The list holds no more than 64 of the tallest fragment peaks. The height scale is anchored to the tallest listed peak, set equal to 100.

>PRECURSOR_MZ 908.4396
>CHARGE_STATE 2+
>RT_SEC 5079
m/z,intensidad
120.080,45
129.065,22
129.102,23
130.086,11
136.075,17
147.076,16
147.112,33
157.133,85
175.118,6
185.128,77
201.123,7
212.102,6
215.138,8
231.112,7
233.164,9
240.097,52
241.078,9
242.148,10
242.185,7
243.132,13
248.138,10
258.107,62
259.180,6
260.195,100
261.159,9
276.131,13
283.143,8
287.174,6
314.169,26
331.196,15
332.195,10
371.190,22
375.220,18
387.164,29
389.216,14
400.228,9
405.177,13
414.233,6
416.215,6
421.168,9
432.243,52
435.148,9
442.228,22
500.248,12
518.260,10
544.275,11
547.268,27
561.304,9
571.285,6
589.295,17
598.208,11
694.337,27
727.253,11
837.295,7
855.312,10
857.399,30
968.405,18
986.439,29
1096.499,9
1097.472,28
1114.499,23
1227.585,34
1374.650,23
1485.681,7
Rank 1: ALEQFLQEYFDGN(deam)LK (99%)
Chemical formula: C84H122N18O27 | Share of listed intensity explained: 82% | Cleavages seen: 13 of 14 | Organism: Mus musculus | Precursor neutral mass: 1814.865 Da | Order not shown by the fragments: A1-L2
Assignments: imm(F) 120.080 | y1-H2O 129.102 | y1-NH3 130.086 | imm(Y) 136.075 | y1 147.112 | a2 157.133 | b2 185.128 | int LE-CO 215.138 | int FL-CO 233.164 | int EQ-H2O 240.097 | int LQ 242.148 | y2-H2O 242.185 | int LE 243.132 | int QF-CO 248.138 | int EQ 258.107 | y2 260.195 | int FL 261.159 | int QF 276.131 | b3 314.169 | int LEQ 371.190 | y3 375.220 | int EQF-H2O 387.164 | int QFL 389.216 | int EQF 405.177 | y4-H2O 414.233 | int QEY 421.168 | y4 432.243 | int FDGN(deam) 435.148 | b4 442.228 | int LEQF 518.260 | y5 547.268 | b5-H2O 571.285 | b5 589.295 | y6 694.337 | y7 857.399 | y8 986.439 | y9-NH3 1097.472 | y9 1114.499 | y10 1227.585 | y11 1374.650 | y12-NH3 1485.681

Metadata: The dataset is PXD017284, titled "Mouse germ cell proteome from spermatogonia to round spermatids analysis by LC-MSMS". The biological material was derived from Mus musculus. Sample conditions: material: male germ cells; fraction: fraction 2. The protease here was trypsin. Acquired on Q Exactive HF with HCD.